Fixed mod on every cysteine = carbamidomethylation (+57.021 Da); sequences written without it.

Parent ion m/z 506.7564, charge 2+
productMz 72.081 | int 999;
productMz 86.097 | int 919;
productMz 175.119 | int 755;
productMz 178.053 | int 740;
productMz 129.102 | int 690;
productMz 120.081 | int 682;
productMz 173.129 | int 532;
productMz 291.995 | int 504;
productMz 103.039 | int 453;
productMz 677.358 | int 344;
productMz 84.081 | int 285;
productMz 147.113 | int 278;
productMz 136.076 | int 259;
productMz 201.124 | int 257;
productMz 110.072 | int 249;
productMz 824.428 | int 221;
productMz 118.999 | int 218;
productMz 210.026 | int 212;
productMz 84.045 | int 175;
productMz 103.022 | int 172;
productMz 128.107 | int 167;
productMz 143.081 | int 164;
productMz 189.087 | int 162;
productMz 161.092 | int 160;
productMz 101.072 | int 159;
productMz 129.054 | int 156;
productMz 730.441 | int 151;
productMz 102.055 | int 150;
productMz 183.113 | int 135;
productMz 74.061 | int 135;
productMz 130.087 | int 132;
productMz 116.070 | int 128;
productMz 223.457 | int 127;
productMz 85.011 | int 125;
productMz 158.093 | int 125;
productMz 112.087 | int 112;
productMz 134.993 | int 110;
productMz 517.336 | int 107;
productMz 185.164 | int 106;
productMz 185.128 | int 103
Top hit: STFGSALSSR (50%); alternatively TSFAVASSSR (35%)
More than one peptide fits the precursor and some of the fragments.
Marked peaks for the first candidate: 175.119 is y1 +R | 677.358 is y7 | 824.428 is y8 +F | 189.087 is b2 +ST | 158.093 is y1-17 | 161.092 is a2 | 74.061 is imm(T) | 86.097 is imm(L/I) | 112.087 is imm(R-17) | 120.081 is imm(F)

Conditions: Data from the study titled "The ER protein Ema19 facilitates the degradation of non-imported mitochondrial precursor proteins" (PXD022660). Species in the dataset: Chlamydomonas reinhardtii and Saccharomyces cerevisiae. Sample details: material: cell lysate; medium: full medium with 2% glucose; extract: GFP-Trap co-immunoprecipitation, on-bead tryptic digest. Protease: trypsin. Recorded on Q Exactive HF. Fragments with a clear isotope pattern were recalculated as singly charged ions.